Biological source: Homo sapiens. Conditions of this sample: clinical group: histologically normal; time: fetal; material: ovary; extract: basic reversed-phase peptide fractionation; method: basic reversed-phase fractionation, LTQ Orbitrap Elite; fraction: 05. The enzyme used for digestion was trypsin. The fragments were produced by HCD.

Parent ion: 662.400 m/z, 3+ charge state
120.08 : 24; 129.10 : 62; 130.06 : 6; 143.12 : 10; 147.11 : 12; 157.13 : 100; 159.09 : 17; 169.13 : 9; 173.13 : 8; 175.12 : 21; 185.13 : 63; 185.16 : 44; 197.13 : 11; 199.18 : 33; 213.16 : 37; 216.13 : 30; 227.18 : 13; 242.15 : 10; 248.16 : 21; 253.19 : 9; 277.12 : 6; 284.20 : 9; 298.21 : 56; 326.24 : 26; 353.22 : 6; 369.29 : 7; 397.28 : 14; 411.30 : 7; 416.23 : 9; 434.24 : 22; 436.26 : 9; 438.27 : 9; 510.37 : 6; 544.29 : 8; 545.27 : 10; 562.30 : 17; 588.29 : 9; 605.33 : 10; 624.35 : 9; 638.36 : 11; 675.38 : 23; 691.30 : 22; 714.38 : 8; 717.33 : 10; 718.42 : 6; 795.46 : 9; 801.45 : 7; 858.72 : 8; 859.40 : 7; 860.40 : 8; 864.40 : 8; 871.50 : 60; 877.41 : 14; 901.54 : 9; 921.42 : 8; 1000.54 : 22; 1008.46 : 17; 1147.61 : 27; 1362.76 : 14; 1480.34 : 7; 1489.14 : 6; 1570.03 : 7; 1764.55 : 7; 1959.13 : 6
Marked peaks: 147.11 y1 +K, 248.16 y2 +T, 434.24 y3 +W, 562.30 y4 +Q, 675.38 y5 +L, 871.50 y7 +PV, 436.26 y7++, 1000.54 y8 +E, 1147.61 y9 +F, 638.36 y10++ +K, 185.13 b2 +AI, 298.21 b3 +L, 397.28 b4 +V, 510.37 b5 +L, 129.10 y1-H2O, 416.23 y3-H2O, 544.29 y4-H2O, 545.27 y4-NH3, 157.13 a2, 369.29 a4, 169.13 int PV-CO, 185.16 int LV-CO, 197.13 int PV, 199.18 int IL-CO, 213.16 int LV, 216.13 int SK, 227.18 int IL, 242.15 int LQ, 277.12 int FE, 326.24 int ILV, 438.27 int PVLQ, 624.35 int PVLQW, 120.08 Imm-F, 159.09 Imm-W
Peptide: AILVLLSKFEPVLQWTK
Certainty: 0.99
Other contenders: none in contention
Mods: none
Elemental formula: C97H157N21O23
Explained intensity: 75%
Bond coverage: 13 of 16
Protein match: MHC class II regulatory factor RFX1 (RFX1, P22670)
Protein's organism: Homo sapiens
Measured neutral mass: 1984.178 Da